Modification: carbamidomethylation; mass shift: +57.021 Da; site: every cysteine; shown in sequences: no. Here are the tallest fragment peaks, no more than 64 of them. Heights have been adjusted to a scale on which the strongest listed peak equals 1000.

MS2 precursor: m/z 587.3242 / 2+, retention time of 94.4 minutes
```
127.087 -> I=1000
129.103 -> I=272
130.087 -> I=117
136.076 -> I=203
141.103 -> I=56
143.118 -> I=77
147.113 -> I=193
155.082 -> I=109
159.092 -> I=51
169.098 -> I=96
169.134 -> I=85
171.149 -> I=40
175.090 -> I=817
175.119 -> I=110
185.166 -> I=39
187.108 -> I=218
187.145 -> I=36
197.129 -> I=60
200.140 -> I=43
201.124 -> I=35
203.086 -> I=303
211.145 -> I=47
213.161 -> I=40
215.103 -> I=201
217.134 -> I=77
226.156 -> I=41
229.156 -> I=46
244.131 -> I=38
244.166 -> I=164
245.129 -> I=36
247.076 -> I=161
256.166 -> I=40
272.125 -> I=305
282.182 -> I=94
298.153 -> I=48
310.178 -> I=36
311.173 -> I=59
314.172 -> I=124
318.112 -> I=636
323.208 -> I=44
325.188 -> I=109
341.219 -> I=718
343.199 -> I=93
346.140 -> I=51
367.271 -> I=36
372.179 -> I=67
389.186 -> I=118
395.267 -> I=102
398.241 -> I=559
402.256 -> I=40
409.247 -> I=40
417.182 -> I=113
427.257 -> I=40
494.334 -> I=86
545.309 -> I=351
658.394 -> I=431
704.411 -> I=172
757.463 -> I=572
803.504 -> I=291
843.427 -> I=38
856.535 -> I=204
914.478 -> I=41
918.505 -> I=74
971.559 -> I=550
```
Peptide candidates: {"AMDVVLFGPPK": 0.99}
Monoisotopic mass: 1172.6264 Da
Error: +6.4 ppm
Intensity explained: 73%
Measured neutral mass: 1172.634 Da
Order not fixed by the main ion series: A1-M2
Peak annotations: 127.087 int GP-CO | 129.103 y1-H2O | 130.087 y1-NH3 | 147.113 y1 | 155.082 int GP | 175.090 a2 | 185.166 int VL-CO | 187.108 int DV-CO | 203.086 b2 | 213.161 int VL | 215.103 int DV | 226.156 y2-H2O | 244.166 y2 | 247.076 int MD | 314.172 int DVV | 318.112 b3 | 323.208 y3-H2O | 341.219 y3 | 389.186 a4 | 398.241 y4 | 417.182 b4 | 427.257 int DVVL | 545.309 y5 | 658.394 y6 | 757.463 y7 | 856.535 y8 | 971.559 y9

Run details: Material from Bombyx mori was analysed. Experimental condition: material: whole animal; time: pupa, day 3 post-pupation; stage: pupa. Protease used: trypsin. The mass spectrometer used was Orbitrap Exploris 480, with HCD as the fragmentation method.